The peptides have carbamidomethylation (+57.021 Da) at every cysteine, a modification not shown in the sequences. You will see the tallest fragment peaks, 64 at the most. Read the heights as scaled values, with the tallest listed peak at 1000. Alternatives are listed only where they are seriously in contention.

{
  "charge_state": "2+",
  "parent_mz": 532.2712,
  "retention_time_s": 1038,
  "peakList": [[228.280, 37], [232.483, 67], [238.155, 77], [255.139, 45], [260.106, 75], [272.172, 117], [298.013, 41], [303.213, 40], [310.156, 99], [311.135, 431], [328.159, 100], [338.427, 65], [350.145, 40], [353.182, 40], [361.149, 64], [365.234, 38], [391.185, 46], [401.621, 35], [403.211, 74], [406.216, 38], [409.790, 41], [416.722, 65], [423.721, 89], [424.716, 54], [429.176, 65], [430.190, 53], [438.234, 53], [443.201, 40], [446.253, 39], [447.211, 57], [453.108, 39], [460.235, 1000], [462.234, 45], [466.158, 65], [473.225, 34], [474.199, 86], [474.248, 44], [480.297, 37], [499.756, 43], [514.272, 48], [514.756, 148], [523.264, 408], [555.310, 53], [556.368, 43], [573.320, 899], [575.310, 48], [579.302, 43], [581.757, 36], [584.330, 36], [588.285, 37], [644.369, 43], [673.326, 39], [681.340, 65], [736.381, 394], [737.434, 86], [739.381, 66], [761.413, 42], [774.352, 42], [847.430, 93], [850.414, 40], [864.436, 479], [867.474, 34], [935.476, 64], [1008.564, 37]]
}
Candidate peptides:
1. QAQYLGMPR (confidence 99%)
Chemical formula: C46H74N14O13S | Error: -0.2 ppm | Backbone bonds with an ion: 7 of 8 | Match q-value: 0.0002 | Residues whose order the peaks leave open: P8-R9
Peaks accounted for: 272.17 [y2], 310.16 [b3-H2O], 311.14 [b3-NH3], 328.16 [b3], 403.21 [y3], 443.20 [y4-NH3], 460.24 [y4], 462.23 [internal QYLG], 474.20 [b4-NH3], 523.26 [p-H2O^2+], 573.32 [y5], 736.38 [y6], 774.35 [b7-H2O], 864.44 [y7], 935.48 [y8]

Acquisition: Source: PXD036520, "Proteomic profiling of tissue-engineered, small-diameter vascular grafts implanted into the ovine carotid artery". Species: Ovis aries. Protease for the digest: trypsin. Run on timsTOF Pro.